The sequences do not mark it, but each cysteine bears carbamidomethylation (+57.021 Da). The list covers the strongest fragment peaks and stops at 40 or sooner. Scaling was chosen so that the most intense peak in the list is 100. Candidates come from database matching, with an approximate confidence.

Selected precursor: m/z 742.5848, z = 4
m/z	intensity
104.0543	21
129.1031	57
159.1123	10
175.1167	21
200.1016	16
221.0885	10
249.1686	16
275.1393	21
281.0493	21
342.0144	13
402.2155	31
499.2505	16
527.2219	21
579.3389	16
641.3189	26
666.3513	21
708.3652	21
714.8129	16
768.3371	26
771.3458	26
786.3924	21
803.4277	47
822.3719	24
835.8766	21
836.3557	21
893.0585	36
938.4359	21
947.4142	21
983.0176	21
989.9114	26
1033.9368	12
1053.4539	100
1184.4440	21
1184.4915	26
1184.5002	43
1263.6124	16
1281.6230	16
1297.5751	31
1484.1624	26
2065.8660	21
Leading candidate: KYIFGGHVSEYMEELMDDDEEKFR (99%)
Elemental formula: C131H191N31O44S2
Calculated monoisotopic mass: 2966.3103 Da
Share of listed intensity explained: 58%
Measured neutral mass: 2966.310 Da
Peak labels:
| m/z | ion |
|---|---|
| 1053.4539 | y8 |
| 803.4277 | b7 |
| 402.2155 | b7^2 |
| 1297.5751 | y10 |
| 1184.4915 | y9 |
| 641.3189 | b11^2 |
| 771.3458 | b13^2 |
| 989.9114 | y15^2 |
| 1484.1624 | precursor^2 |
| 835.8766 | b14^2 |
| 2065.8660 | y16 |
| 104.0543 | immonium M |
| 175.1167 | y1 |
| 275.1393 | y6^3 |
| 527.2219 | y8^2 |
| 666.3513 | b6 |
| 708.3652 | y5 |
| 786.3924 | b7-NH3 |
| 938.4359 | y7 |
| 1263.6124 | b11-H2O |
| 1281.6230 | b11 |

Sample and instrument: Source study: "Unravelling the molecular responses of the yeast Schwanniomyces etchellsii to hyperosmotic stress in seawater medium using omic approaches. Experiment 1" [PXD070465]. Recorded for this sample: organism: Schwanniomyces etchellsii; strain: CECT 11406; material: yeast cells. Digest: trypsin. Spectra were acquired on TripleTOF 6600+.